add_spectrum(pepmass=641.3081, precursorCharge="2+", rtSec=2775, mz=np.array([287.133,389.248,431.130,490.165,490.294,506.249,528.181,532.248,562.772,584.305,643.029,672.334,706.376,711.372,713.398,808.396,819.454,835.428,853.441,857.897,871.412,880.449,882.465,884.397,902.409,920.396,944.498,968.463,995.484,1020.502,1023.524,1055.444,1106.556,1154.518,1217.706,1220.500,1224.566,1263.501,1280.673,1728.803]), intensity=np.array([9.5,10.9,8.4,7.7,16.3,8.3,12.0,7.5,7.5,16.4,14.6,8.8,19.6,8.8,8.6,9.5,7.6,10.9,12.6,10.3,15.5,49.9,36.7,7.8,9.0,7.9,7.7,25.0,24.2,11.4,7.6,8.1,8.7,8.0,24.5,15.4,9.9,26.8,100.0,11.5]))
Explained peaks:
* 880.449 = y7
* 995.484 = y8 +D
* 287.133 = b3 +SAQ
Peptide: SAQDPTM(ox)LQFK
Confidence: about even

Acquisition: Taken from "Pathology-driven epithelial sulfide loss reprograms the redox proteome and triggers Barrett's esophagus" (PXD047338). The specimen is from Homo sapiens. Sample conditions: material: esophageal biopsy. Digestion of the proteins employed trypsin. Spectra were acquired on timsTOF Pro 2.